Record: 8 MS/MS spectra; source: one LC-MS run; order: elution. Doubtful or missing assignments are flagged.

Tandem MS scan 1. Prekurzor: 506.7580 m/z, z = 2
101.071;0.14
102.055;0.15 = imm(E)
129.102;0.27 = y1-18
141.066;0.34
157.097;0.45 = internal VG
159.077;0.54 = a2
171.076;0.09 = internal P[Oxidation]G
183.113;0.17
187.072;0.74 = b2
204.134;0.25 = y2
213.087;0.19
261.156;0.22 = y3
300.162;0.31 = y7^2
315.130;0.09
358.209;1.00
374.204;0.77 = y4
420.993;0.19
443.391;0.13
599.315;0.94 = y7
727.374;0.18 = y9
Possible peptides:
1) GEVGAPGAP[Oxidation]GGK - 35%
2) GEVGAP[Oxidation]GAPGGK - 35%

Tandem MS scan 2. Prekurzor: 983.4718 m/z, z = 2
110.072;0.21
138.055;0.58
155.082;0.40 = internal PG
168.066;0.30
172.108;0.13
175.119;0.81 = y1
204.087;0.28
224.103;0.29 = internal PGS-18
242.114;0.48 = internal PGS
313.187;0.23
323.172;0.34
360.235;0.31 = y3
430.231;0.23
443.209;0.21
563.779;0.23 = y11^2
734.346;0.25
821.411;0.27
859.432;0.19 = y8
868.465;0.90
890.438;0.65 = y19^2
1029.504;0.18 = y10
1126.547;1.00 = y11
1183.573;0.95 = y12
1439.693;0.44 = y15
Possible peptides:
1) GEPGSVGAQGPP[Oxidation]GPSGEEGKR - 40%

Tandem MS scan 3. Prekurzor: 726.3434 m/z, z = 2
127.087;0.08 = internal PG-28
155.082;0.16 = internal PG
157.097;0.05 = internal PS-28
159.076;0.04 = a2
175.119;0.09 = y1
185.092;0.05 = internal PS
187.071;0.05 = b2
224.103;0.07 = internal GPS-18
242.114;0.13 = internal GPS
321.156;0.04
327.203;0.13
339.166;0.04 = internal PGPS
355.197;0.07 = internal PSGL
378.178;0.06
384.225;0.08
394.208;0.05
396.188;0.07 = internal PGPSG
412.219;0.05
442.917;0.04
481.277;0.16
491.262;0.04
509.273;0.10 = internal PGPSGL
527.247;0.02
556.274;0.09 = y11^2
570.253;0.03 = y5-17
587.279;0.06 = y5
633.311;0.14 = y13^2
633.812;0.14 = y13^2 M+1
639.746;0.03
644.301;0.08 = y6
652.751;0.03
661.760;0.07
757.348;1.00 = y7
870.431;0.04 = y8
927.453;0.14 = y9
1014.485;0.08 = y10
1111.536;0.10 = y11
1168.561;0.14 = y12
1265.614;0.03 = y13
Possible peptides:
1) GEPGPSGLP[Oxidation]GP[Oxidation]P[Oxidation]GER - 75%

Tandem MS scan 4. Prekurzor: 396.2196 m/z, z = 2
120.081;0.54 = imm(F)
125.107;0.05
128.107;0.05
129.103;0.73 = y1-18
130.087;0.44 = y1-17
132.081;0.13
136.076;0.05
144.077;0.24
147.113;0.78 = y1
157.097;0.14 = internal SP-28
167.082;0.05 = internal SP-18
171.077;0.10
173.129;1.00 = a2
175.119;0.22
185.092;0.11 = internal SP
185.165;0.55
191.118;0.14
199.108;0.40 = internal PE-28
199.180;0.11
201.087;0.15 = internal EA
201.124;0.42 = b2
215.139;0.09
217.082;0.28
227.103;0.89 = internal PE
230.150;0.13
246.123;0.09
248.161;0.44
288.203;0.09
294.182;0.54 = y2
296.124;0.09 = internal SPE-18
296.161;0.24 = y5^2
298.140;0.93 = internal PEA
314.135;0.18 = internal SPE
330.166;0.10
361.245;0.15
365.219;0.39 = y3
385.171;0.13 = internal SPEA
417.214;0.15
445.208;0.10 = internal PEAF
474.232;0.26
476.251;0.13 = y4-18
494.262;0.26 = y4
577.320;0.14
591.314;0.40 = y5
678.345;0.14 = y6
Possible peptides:
1) ISPEAFK - 99%

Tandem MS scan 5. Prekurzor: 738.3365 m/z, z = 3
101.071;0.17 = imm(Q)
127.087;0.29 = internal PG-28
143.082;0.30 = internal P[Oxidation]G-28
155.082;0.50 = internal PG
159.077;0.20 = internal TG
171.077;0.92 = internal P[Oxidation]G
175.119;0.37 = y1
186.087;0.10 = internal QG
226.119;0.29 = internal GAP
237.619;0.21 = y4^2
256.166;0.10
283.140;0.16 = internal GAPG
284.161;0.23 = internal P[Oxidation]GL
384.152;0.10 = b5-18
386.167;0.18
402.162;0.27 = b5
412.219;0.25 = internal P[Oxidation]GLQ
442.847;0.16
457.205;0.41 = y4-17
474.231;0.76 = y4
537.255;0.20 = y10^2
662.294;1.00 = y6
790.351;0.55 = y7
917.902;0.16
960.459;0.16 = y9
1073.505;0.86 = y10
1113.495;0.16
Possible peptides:
1) GDTGAP[Oxidation]GAPGSQGAP[Oxidation]GLQGMP[Oxidation]GER - 20%
2) GDTGAPGAP[Oxidation]GSQGAP[Oxidation]GLQGMP[Oxidation]GER - 20%

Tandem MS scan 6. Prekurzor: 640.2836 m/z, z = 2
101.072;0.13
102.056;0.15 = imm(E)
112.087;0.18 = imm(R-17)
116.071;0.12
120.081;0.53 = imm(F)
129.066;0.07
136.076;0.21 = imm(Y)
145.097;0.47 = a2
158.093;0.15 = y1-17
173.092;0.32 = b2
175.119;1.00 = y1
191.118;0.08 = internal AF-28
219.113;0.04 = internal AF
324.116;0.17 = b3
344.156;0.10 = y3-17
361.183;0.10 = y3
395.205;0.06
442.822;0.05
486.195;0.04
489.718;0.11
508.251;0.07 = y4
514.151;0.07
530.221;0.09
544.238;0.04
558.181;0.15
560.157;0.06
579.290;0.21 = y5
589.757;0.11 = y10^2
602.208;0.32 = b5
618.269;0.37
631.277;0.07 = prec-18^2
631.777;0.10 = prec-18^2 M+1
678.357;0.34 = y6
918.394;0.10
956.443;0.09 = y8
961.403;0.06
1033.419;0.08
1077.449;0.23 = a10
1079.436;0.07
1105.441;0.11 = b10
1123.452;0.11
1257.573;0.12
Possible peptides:
1) TAEYDVAFGER, carrying a sodium ion in place of a proton (+21.982 Da) at an undetermined site - 90%

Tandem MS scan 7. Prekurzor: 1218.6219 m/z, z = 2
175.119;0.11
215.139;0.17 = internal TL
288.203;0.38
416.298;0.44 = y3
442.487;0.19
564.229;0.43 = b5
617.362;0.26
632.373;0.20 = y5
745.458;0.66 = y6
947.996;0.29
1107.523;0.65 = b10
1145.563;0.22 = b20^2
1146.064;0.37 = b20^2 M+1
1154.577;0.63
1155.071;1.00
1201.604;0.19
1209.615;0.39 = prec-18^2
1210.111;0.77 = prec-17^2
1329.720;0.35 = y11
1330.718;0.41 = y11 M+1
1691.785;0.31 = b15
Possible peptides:
1) EISPDTTLLDLQNNDISELRK, carrying a sodium ion in place of a proton (+21.982 Da) at an undetermined site - 40%

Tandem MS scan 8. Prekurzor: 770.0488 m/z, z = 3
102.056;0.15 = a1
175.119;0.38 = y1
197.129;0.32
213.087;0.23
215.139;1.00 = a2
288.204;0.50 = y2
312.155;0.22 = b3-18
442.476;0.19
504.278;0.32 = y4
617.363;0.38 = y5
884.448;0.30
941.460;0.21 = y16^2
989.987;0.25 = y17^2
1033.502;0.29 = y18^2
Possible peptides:
1) EISPDTTLLDLQNNDISELR and a sodium ion in place of a proton (+21.982 Da), position not fixed by the fragments - 40%

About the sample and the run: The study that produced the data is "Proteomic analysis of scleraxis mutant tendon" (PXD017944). Sample organism: Mus musculus. Sample details: material: plantaris tendon; genotype: scleraxis mutant; treatment: mechanical overload; time: 14 days overload; extract: 4 M guanidine-HCl soluble fraction. Protein cleavage by trypsin. The instrument in this experiment was Q Exactive.